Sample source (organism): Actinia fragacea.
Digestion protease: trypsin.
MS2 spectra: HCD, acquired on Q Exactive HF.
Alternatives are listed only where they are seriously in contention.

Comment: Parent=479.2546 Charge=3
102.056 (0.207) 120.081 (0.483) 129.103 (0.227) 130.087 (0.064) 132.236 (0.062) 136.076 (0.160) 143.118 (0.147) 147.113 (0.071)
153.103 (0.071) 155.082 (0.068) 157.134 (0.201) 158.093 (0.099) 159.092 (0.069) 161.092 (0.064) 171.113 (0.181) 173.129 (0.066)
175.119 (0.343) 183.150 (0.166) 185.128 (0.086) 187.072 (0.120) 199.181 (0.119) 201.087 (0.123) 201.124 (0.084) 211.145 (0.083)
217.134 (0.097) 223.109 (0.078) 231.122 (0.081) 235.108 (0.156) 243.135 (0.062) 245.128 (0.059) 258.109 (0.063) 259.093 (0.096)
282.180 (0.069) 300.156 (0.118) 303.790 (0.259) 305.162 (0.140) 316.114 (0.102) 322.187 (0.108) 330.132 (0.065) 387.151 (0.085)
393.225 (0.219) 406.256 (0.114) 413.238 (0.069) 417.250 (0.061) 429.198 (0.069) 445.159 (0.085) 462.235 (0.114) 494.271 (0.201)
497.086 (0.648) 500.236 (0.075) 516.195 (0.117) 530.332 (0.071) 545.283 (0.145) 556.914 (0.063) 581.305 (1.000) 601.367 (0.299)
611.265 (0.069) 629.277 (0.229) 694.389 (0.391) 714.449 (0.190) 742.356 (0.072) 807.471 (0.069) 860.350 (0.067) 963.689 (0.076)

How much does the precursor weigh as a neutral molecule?
It comes to 1434.742 Da, via (m/z − 1.00728) × 3.

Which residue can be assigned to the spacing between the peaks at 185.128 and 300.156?
For a gap of 115.028, the match is aspartate (D), with residue mass 115.027.

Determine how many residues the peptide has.
13 residues long.

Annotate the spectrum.
y5 581.31
F immonium 120.08
y6 694.39
y1 175.12
b6 629.28
y3 393.23
E immonium 102.06
y4 494.27
a2 157.13
y2-NH3 305.16
AE internal 201.09
AD internal 187.07
b3 300.16
y2 322.19
DAE internal 316.11
y1-NH3 158.09
EE internal 259.09
b2 185.13
DAEE internal 445.16
ADAE internal 387.15
LS internal 201.12
b5 500.24
b7 742.36
b6-H2O 611.27
y7 807.47
LS-CO internal 173.13
AEE internal 330.13
ADA internal 258.11
EL internal 243.14

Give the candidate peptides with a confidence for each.
1. IADAEELLSTAFR: firm

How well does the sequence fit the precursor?
The calculated m/z is 479.2524, so the error is +4.5 ppm.

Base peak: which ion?
Identity of m/z 581.305: y5 - the last 5 residues (STAFR), charge 1+.

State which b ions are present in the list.
b2, b3, b5, b6 and b7.

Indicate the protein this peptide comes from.
Uncharacterized protein LOC116306116 (LOC116306116, A0A6P8IXB5, Actinia tenebrosa), residues 532 to 544.